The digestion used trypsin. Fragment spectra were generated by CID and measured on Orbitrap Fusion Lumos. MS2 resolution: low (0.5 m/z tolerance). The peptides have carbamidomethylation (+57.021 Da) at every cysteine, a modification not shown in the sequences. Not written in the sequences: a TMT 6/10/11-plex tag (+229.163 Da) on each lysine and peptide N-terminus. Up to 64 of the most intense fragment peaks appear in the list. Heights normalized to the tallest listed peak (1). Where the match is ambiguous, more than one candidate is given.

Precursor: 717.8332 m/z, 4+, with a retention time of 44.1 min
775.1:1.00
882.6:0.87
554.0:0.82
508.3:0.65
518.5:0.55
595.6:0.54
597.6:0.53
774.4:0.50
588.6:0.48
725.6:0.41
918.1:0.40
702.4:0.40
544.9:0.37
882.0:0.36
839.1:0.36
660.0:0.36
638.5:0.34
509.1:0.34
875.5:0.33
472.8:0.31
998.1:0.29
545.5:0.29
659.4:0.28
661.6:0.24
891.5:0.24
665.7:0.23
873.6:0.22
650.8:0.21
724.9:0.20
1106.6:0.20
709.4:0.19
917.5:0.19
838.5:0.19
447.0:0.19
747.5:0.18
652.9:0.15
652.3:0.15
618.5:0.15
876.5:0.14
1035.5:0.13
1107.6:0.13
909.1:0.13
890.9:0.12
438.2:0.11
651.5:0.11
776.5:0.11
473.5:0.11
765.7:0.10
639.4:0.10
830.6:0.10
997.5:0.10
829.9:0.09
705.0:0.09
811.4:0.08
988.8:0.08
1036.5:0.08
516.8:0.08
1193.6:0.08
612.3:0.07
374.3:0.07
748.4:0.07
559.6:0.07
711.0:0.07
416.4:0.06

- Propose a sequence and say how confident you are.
  WSDEQCASQVMQTGQQHPQTHR [almost certain, 99%]

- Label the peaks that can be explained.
  y10^2 (595.6) | y13^2 (774.4) | y15^3 (588.6) | y15^2 or b13-18^2 (882.0) | y5 (638.5) | b5 (875.5) | y11^2 (659.4) | y17^3 (665.7) | y12^2 (724.9) | b7 (1106.6) | y16^2 (917.5) | y14^2 (838.5) | b4 (747.5) | b3 (618.5) | b5 M+1 (876.5) | b6 (1035.5) | b7 M+1 (1107.6) | b13^2 (890.9) | b11^2 (776.5) | y5 M+1 (639.4) | y17^2 (997.5) | b6 M+1 (1036.5) | b8 (1193.6) | y16^3 (612.3) | b4^2 (374.3) | b4 M+1 (748.4) | y14^3 (559.6) | b10^2 (711.0) | b1 (416.4)

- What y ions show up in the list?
  y5, y10, y11, y12, y13, y14, y15, y16 and y17.